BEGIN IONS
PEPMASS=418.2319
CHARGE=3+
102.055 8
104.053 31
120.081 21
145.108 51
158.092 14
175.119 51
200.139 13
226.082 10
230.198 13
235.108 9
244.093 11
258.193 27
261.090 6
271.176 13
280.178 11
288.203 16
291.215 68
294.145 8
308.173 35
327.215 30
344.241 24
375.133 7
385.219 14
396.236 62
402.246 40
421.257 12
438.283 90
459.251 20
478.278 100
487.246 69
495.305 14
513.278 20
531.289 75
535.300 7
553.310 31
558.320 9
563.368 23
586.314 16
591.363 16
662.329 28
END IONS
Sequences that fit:
  [iTRAQ4plex]-YLGLMENLR (prob. 99%)
Modified residues: an iTRAQ 4-plex tag on the N-terminus | Formula: C53[13C]3H93N14[15N]O15S | Calculated monoisotopic mass: 1251.6767 Da | Explained intensity: 53% | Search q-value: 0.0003 | From protein: Unconventional myosin-Ic (Myo1c, Q9WTI7) | Protein's organism: Mus musculus | Neutral mass: 1251.674 Da | Order not fixed by the main ion series: none
Fragment annotation: {"y(1)": 175.12, "y(2)": 288.20, "y(3)": 402.25, "y(4)": 531.29, "y(5)": 662.33, "b(1)": 308.17, "b(2)": 421.26, "b(3)": 478.28, "b(4)": 591.36, "y(1)-NH3": 158.09, "y(2)-NH3": 271.18, "y(3)-NH3": 385.22, "y(4)-H2O": 513.28, "a(1)": 280.18, "a(4)": 563.37, "int EN-H2O": 226.08, "int EN": 244.09, "int ME": 261.09, "int MEN": 375.13, "imm(E)": 102.06, "imm(M)": 104.05, "whole tag": 145.11}

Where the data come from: Origin (species): Mus musculus. Experimental condition: material: sperm; itraq mix: Cmtm4 knockout and wild type. The digesting enzyme was trypsin. Instrument = Q Exactive.